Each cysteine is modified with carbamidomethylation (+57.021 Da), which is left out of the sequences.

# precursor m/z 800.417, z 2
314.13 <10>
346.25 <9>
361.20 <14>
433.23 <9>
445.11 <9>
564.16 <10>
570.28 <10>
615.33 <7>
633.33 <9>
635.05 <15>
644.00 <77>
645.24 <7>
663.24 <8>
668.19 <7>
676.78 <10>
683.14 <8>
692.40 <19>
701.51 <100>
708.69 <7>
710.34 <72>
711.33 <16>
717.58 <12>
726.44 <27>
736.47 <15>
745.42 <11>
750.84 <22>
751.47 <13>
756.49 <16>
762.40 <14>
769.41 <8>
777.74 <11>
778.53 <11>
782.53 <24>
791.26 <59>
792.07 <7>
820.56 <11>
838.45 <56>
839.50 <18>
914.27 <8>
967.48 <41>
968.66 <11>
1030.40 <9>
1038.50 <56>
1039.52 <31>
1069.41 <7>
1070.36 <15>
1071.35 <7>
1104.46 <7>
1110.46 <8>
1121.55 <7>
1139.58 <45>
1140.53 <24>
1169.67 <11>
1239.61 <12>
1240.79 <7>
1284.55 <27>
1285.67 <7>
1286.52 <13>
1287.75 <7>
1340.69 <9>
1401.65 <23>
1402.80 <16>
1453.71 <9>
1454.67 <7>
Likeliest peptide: VVDFTAEKGYETLK
Confidence: 99%
Calculated monoisotopic mass: 1598.8192 Da | Explained intensity: 70% | Taxon: Thermaerobacillus caldiproteolyticus | Neutral mass: 1598.819 Da
Fragment ions:
314.13	b3
361.20	y3
433.23	a4
570.28	y10 2+
615.33	b6-H2O
633.33	b6
644.00	y11 2+
692.40	y6-H2O or y12-H2O 2+
701.51	y12 2+
710.34	y6
711.33	y6 iso1
750.84	y13 2+
762.40	b7
791.26	precursor-H2O 2+
838.45	y7
839.50	y7 iso1
967.48	y8
968.66	y8 iso1
1038.50	y9
1039.52	y9 iso1
1110.46	b10
1121.55	y10-H2O
1139.58	y10
1140.53	y10 iso1
1239.61	b11
1240.79	b11 iso1
1286.52	y11
1340.69	b12
1401.65	y12
1402.80	y12 iso1
1453.71	b13
1454.67	b13 iso1

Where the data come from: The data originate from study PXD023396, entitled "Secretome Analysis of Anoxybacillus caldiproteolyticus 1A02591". Taxonomy: Thermaerobacillus caldiproteolyticus. Secreted proteases of a thermophilic deep-sea hydrothermal vent bacterium were surveyed to understand its role in organic nitrogen degradation. The strain was grown in casein medium and the culture supernatant proteome was analysed in a single run. Sample details: strain: 1A02591; material: culture supernatant (secretome); medium: casein medium (0.3% casein, 0.2% yeast extract, artificial seawater, pH 7.5); time: 12 h growth at 55°C; extract: TCA/acetone precipitated proteins, trypsin digest; genome: JAEILW000000000. Protease: trypsin. Tandem mass spectra were obtained on LTQ Orbitrap Elite by means of CID fragmentation. Expect fragment mass errors of up to 0.5 m/z.